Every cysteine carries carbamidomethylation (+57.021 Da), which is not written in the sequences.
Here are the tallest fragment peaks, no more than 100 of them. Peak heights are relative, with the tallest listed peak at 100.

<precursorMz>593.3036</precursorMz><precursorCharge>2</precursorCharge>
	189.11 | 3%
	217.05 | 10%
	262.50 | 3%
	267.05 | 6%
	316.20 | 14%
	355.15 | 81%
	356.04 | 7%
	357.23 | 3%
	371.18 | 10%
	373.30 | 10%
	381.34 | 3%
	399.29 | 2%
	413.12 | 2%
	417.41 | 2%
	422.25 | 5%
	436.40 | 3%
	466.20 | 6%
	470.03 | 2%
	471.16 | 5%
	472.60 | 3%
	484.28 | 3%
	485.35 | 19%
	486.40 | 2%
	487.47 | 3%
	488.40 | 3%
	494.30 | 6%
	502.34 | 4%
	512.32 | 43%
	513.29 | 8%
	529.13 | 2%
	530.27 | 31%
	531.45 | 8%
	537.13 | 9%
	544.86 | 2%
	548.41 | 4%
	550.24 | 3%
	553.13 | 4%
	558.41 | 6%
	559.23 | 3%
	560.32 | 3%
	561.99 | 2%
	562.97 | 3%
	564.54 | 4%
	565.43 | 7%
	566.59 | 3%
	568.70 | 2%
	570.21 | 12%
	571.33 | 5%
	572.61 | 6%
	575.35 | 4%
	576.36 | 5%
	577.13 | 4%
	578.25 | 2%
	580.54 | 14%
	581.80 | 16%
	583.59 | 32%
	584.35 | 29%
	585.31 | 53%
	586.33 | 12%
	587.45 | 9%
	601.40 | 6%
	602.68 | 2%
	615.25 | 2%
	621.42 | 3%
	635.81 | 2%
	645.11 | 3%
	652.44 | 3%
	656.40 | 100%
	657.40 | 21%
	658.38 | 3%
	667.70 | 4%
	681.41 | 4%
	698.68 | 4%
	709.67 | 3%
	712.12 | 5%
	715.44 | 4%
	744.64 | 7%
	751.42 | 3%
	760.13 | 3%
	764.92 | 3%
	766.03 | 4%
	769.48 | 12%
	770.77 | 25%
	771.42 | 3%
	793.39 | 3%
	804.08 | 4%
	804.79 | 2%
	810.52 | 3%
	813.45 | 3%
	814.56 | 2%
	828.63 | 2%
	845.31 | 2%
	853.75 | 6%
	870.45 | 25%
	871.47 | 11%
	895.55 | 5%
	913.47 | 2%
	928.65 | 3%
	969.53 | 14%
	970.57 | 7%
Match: SEVTIAPDPEK
Confidence: tentative
Other possibilities: SEVTLAPDPEK, tentative
The sequence fits with Ile and with Leu.
Measured neutral mass: 1184.593 Da
Fragment assignments, taking the likeliest candidate:
373.30  y3
585.31  y5
656.40  y6
769.48  y7
870.45  y8
969.53  y9
485.35  y9^2+
217.05  b2
316.20  b3
530.27  b5
601.40  b6
813.45  b8
751.42  y7-H2O
399.29  b4-H2O
512.32  b5-H2O
189.11  a2
513.29  b5-H2O isotope
531.45  b5 isotope
586.33  y5 isotope
657.40  y6 isotope
871.47  y8 isotope
970.57  y9 isotope

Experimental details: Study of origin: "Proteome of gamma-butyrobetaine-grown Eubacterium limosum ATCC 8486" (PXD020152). The sample analysed here came from Eubacterium limosum. Recorded for this sample: strain: ATCC 8486; genome: CP019962.1; material: cells; treatment: gamma-butyrobetaine as growth substrate; dose: 50 mM; medium: defined anaerobic low salt medium. The digestion used trypsin. Run on Orbitrap Fusion. The fragment scans are low resolution (about ±0.5 m/z).